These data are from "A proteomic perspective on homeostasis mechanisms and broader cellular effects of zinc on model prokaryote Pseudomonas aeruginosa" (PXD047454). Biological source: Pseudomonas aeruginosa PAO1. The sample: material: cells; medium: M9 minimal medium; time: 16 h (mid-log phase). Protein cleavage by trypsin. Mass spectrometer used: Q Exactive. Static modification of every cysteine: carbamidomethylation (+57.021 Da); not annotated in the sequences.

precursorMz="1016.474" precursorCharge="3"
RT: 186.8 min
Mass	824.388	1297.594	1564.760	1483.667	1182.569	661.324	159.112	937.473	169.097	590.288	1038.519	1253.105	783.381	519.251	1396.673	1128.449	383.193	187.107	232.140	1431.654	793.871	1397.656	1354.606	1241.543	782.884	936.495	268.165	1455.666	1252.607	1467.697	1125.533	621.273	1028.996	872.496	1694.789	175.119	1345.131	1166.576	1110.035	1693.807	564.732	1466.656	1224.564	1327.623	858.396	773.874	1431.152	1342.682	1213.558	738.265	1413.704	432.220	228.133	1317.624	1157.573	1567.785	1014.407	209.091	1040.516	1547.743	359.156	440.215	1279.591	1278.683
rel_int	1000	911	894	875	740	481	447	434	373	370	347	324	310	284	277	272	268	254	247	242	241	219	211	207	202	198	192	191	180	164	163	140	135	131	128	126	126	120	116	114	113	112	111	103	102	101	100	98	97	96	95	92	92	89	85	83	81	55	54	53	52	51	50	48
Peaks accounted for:
175.119 y1
232.140 y2
432.220 y4
519.251 y5
590.288 y6
661.324 y7
824.388 y8
937.473 y9
1038.519 y10
1125.533 y11
1182.569 y12
1297.594 y13
1396.673 y14
1467.697 y15
1564.760 y16
782.884 y16++
1693.807 y17
1252.607 y24++
1345.131 y26++
1431.152 y28++
187.107 b2
359.156 b4
738.265 b8
1014.407 b10
1128.449 b11
1241.543 b12
1354.606 b13
1483.667 b14
1279.591 y13-H2O
1547.743 y16-NH3
773.874 y16-H2O++
169.097 b2-H2O
1466.656 b14-NH3
159.112 a2
1455.666 a14
228.133 internal NL
268.165 internal PAV
383.193 internal PAVD
440.215 internal PAVDG
783.381 y16++ isotope
1253.105 y24++ isotope
1431.654 y28++ isotope
Interpretation: SVGDGQGDLYNLLEPAVDGSTIYAASAEGR and a sodium ion in place of a proton (+21.982 Da), position not fixed by the fragments
Probability: 90%
Not ruled out: none close
From protein: Outer membrane protein assembly factor BamB (bamB, Q9HXJ7) | Protein positions: 48-77 | Protein's organism: Pseudomonas aeruginosa | Precursor neutral mass: 3046.400 Da